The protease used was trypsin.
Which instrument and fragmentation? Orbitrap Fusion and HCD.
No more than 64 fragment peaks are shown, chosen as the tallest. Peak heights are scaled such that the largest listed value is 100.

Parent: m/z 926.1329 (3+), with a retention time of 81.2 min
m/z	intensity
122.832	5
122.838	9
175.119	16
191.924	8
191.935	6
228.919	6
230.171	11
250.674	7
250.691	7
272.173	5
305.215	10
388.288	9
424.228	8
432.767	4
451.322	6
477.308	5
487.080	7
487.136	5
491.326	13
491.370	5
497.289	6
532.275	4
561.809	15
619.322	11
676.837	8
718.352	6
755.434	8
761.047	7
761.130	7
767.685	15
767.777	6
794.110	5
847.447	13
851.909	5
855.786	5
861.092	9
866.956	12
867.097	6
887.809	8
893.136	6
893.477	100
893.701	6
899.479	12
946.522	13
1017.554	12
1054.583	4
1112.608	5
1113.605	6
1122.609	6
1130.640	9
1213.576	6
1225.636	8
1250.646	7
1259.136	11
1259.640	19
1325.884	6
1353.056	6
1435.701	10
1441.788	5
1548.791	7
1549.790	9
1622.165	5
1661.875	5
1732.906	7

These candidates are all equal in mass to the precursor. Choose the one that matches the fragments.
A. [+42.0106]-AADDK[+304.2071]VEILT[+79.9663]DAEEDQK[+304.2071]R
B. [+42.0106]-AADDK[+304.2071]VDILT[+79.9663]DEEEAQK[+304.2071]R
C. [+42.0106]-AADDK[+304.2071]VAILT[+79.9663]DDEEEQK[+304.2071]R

The answer is C, [+42.0106]-AADDK[+304.2071]VAILT[+79.9663]DDEEEQK[+304.2071]R.

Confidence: almost certain, 99%
Fragment matches: y(1) (175.119) | intact tag (305.215) | b(5)++ (424.228) | y(4)++ (432.767) | y(5)++ (497.289) | y(6)++ (561.809) | y(7)++ (619.322) | y(8)++ (676.837) | y(9)-H3PO4++ (718.352) | b(5) (847.447) | y(12)-H3PO4++ (866.956) | p-H3PO4+++ (893.477) | b(6) (946.522) | b(7) (1017.554) | b(8)-NH3 (1113.605) | y(6) (1122.609) | b(8) (1130.640) | y(9)-H3PO4 (1435.701) | b(11)-H3PO4 (1441.788) | y(10)-H3PO4 (1548.791) | y(10)-H3PO4 isotope (1549.790) | y(11)-H3PO4 (1661.875) | y(12)-H3PO4 (1732.906)